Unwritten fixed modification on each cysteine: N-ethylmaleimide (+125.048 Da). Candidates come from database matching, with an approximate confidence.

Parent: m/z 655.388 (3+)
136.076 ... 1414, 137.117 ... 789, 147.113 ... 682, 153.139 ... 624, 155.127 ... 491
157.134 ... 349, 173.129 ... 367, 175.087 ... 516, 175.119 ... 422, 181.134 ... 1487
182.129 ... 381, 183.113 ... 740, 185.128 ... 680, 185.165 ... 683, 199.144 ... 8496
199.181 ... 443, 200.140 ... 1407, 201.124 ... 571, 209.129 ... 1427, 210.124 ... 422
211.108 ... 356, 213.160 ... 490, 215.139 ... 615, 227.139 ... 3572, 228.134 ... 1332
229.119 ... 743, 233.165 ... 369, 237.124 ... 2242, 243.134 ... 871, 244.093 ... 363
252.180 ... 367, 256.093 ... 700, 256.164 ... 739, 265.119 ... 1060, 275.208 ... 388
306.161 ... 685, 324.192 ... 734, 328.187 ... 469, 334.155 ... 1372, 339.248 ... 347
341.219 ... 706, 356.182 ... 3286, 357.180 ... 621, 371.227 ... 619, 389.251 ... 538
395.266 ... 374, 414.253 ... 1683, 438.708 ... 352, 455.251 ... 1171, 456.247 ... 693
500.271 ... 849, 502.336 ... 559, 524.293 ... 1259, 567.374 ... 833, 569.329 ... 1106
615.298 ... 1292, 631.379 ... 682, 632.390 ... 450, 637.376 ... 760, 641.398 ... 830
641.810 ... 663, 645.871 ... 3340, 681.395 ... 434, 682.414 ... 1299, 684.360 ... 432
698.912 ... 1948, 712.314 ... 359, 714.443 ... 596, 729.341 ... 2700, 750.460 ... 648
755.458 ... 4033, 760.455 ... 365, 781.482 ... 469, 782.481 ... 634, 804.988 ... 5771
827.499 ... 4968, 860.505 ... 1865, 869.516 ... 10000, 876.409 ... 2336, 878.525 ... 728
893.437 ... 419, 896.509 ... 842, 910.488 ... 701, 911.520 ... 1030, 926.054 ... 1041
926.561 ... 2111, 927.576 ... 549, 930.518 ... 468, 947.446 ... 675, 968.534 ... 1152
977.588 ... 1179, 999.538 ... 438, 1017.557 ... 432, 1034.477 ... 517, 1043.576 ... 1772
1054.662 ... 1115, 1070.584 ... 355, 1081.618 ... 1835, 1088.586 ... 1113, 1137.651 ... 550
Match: (ac)-ALEVLDQVKVPVEINKK (prob. 70%); or another sequence or form (prob. 30%)
Ions assigned: y15++ 869.52, a2 199.14, y14++ 804.99, y7 827.50, y13++ 755.46, b2 227.14, b3 356.18, y8 926.56, y12++ 698.91, y15-H2O++ 860.51, y7++ 414.25, b2-H2O 209.13, int. QV-CO 200.14, int. QV 228.13, b4 455.25, y9 1054.66, b10++ 569.33, y16++ 926.05, int. LE 243.13, y11++ 641.40, int. EV 229.12, b8 910.49, int. VLDQ 456.25, int. VL-CO 185.17, y1 147.11, y5 631.38, int. LDQ 357.18, int. LE-CO 215.14, int. EV-CO 201.12, y4 502.34, b10 1137.65, y3 389.25, int. VL 213.16, a3 328.19, y11-H2O++ 632.39, int. PVEINK 681.40, y2 275.21, int. DQ 244.09, int. EV-H2O 211.11

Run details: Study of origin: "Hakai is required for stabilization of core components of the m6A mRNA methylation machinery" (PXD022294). Sample from Drosophila melanogaster. The sample: strain: S2R+; material: cells; silac mix: Hakai knockdown (heavy) vs lacZ control knockdown (light), forward. Peptides were produced with trypsin as the protease. Fragment spectra were generated by HCD and measured on Q Exactive Plus.